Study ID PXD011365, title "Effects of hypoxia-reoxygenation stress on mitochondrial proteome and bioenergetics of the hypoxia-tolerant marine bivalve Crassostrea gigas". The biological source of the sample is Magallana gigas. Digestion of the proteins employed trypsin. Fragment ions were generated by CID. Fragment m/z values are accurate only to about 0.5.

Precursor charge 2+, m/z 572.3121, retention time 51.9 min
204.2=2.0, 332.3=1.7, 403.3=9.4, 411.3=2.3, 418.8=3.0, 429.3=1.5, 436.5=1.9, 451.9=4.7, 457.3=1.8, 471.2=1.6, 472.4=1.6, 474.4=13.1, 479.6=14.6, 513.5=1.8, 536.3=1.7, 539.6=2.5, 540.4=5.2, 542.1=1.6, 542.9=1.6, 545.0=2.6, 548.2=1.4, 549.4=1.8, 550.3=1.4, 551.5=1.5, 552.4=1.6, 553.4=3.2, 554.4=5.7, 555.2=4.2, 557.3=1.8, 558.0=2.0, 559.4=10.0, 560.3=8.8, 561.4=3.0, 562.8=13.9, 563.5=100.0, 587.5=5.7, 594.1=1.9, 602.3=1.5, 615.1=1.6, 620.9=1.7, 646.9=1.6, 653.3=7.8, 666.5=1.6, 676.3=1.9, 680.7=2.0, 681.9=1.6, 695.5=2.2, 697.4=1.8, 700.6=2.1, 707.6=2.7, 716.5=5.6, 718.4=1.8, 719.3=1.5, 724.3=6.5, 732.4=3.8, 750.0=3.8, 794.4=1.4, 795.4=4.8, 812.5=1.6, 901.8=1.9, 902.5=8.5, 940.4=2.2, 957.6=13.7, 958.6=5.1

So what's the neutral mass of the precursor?
Neutral mass: 1142.610 Da; formula: (m/z − 1.00728) × 2.

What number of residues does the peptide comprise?
10 residues in total.

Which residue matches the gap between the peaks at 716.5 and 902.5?
The gap is 186.0, which matches tryptophan (W), residue mass 186.1.

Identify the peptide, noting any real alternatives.
QLWELAAQGK
Estimated confidence: very high, 99%
Other candidates: none

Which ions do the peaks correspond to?
204.2: y2; 403.3: y4; 474.4: y5; 587.5: y6; 716.5: y7; 902.5: y8; 451.9: y8++; 940.4: b8; 411.3: b3-NH3; 540.4: b4-NH3; 563.5: prec-H2O++

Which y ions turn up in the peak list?
y2, y4, y5, y6, y7 and y8.

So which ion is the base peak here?
m/z 563.5, ion prec-H2O++, the whole peptide after loss of water.

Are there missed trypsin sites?
No site was missed.